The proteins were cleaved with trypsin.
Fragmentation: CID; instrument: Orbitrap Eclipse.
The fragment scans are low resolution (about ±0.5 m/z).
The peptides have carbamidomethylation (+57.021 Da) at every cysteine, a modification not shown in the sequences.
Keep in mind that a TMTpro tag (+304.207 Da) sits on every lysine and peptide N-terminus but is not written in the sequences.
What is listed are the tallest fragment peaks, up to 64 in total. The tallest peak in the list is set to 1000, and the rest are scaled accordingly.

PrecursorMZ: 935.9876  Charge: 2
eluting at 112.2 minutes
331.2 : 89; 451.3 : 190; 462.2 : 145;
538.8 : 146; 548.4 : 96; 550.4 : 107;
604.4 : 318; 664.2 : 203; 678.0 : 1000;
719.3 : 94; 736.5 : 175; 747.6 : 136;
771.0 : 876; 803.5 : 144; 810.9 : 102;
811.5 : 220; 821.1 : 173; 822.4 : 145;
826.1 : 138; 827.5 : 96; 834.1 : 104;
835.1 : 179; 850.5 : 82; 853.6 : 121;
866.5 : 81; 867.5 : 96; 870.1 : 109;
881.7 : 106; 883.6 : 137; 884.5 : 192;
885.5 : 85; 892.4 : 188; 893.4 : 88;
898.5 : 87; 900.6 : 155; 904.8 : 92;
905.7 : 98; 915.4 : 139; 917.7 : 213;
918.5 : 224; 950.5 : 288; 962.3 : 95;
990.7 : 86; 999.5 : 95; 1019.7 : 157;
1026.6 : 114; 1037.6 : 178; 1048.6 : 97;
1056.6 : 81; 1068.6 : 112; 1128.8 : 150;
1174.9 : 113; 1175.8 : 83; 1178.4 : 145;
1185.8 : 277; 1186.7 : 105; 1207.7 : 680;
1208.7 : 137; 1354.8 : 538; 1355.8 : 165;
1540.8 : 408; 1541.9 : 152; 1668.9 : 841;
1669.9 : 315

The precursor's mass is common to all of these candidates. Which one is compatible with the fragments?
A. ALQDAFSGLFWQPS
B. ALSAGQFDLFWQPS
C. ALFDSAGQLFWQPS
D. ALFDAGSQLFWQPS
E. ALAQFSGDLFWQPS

Candidate A, ALQDAFSGLFWQPS. Number of matched b and y ions: 11 for A, 7 for B, 8 for C, 8 for D and 8 for E.

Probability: 99%
Peak assignments: 331.2 y3, 664.2 y5, 803.5 b5, 950.5 b6, 1037.6 b7, 1068.6 y9, 1207.7 b9, 1208.7 b9 M+1, 1354.8 b10, 1355.8 b10 M+1, 1540.8 b11, 1541.9 b11 M+1, 1668.9 b12, 1669.9 b12 M+1